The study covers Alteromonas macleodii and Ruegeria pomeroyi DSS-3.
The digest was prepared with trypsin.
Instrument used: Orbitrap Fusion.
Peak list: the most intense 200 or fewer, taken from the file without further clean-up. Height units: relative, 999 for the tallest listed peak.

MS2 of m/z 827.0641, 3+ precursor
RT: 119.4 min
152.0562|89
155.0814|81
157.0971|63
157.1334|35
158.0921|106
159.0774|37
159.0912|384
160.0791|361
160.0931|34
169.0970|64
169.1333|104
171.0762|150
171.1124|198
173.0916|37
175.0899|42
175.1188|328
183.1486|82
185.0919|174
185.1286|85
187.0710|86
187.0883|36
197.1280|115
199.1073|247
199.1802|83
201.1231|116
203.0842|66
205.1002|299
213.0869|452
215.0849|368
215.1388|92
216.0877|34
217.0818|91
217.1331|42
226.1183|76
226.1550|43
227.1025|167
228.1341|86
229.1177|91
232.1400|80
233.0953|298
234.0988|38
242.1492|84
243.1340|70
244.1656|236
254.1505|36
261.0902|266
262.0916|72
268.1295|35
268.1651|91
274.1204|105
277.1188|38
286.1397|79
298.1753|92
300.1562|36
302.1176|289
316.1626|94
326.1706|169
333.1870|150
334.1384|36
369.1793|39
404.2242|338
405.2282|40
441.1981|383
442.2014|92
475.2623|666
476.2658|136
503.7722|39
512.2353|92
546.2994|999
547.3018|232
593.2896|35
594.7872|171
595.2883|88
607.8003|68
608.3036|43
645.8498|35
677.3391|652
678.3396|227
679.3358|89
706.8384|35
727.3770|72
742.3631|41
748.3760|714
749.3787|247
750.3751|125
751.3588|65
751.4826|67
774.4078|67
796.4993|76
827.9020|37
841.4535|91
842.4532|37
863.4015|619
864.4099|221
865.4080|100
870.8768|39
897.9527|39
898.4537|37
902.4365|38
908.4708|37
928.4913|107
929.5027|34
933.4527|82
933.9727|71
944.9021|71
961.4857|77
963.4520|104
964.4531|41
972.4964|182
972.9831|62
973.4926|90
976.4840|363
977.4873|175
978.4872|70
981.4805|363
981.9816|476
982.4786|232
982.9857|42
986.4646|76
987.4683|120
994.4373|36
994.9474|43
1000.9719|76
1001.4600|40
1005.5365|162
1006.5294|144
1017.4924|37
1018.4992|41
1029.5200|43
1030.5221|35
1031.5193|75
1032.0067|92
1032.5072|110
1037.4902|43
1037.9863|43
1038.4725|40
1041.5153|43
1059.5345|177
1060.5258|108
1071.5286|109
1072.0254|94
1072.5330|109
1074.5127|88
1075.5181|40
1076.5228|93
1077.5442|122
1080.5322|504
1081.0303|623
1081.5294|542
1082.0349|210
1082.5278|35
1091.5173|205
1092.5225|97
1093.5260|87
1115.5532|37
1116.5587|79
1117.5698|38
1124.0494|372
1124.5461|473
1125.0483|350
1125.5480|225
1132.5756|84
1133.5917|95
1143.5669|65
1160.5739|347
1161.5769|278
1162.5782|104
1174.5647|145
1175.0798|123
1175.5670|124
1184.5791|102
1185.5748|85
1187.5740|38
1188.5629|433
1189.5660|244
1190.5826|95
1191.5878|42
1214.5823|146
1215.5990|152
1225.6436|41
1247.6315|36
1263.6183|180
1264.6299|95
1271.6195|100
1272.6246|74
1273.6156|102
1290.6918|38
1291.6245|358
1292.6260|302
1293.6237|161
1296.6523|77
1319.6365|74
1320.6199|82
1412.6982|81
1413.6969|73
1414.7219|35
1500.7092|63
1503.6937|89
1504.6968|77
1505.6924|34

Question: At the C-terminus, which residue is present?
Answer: R = arginine.

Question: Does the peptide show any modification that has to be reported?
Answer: No modifications to list.

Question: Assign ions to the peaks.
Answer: 175.12 y1 +R, 232.14 y2 +G, 333.19 y3 +T, 404.22 y4 +A, 475.26 y5 +A, 546.30 y6 +A, 677.34 y7 +M, 748.38 y8 +A, 863.40 y9 +D, 976.48 y10 +L, 1091.52 y11 +D, 1188.56 y12 +P, 594.79 y12++, 981.48 y18++, 1032.01 y19++ +T, 1080.53 y20++ +P, 1124.05 y21++ +S, 1174.56 y22++ +T, 233.10 b2 +MT, 1160.57 b10, 1291.62 b11 +M, 1503.69 b13 +PD, 1038.47 b19++, 158.09 y1-NH3, 316.16 y3-NH3, 1071.53 y20-H2O++, 215.08 b2-H2O, 302.12 b3-H2O, 1273.62 b11-H2O, 205.10 a2, 1132.58 a10, 1263.62 a11, 155.08 internal AT-H2O, 157.10 internal SP-CO, 159.08 internal TG, 171.11 internal PT-CO, 173.09 internal AT, 175.09 internal AM-CO, 185.09 internal SP, 187.07 internal DA, 199.11 internal PT, 201.12 internal DL-CO, 203.08 internal AM, 213.09 internal PD, 229.12 internal DL, 261.09 internal EM, 268.13 internal TSP-H2O, 274.12 internal AMA, 277.12 internal FE, 286.14 internal TSP, 300.16 internal LDA, 326.17 internal PDL, 441.20 internal PDLD, 512.24 internal PDLDA, 216.09 b2-H2O iso1, 234.10 b2 iso1, 262.09 internal EM iso1, 405.23 y4 iso1, 442.20 internal PDLD iso1, 476.27 y5 iso1, 547.30 y6 iso1, 595.29 y12++ iso1, 678.34 y7 iso1, 749.38 y8 iso1, 750.38 y8 iso2, 864.41 y9 iso1, 865.41 y9 iso2, 977.49 y10 iso1, 978.49 y10 iso2, 981.98 y18++ iso1, 982.48 y18++ iso2, 982.99 y18++ iso3, 1032.51 y19++ iso1, 1072.03 y20-H2O++ iso1, 1072.53 y20-H2O++ iso2, 1081.03 y20++ iso1, 1081.53 y20++ iso2, 1082.03 y20++ iso3, 1092.52 y11 iso1, 1093.53 y11 iso2, 1124.55 y21++ iso1, 1125.05 y21++ iso2, 1125.55 y21++ iso3, 1161.58 b10 iso1, 1162.58 b10 iso2, 1189.57 y12 iso1, 1264.63 a11 iso1, 1292.63 b11 iso1, 1293.62 b11 iso2, 1504.70 b13 iso1, 1505.69 b13 iso2

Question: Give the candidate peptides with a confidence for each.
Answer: MTSPTPIRFEMPDLDAMAAATGR (confidence 99%)